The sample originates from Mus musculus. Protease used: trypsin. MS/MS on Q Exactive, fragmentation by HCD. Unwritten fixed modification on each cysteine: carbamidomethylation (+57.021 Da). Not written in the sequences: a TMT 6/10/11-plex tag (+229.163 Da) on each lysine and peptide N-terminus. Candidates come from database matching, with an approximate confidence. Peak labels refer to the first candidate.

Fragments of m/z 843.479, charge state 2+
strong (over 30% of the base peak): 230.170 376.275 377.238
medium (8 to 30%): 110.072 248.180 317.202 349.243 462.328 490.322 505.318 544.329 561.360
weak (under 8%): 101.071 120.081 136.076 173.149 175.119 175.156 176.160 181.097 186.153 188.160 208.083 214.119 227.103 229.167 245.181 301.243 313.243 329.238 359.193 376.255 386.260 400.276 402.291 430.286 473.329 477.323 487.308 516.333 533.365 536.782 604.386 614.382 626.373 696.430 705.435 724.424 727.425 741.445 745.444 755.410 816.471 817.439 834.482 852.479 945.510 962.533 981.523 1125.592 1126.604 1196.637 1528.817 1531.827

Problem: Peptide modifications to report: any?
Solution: None to report.

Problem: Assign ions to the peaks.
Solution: 101.07 -> immonium Q, 120.08 -> immonium F, 136.08 -> immonium Y, 230.17 -> whole tag, 349.24 -> a1, 376.28 -> y1, 377.24 -> b1, 462.33 -> a2, 487.31 -> y2-H2O, 490.32 -> b2, 505.32 -> y2, 533.37 -> a3, 561.36 -> b3, 604.39 -> y3, 696.43 -> a4, 705.44 -> y4, 724.42 -> b4, 816.47 -> y5-H2O, 834.48 -> y5, 852.48 -> b5, 945.51 -> y6-NH3, 962.53 -> y6, 981.52 -> b6, 1125.59 -> y7, 1196.64 -> y8

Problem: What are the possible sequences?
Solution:
* FIAYQETVEK - 99%

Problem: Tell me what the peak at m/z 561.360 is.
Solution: The ion b3 gives the peak at m/z 561.360; it corresponds to the first 3 residues (FIA), charge 1+.

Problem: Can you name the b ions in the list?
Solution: b1, b2, b3, b4, b5 and b6.

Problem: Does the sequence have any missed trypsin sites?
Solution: No, none.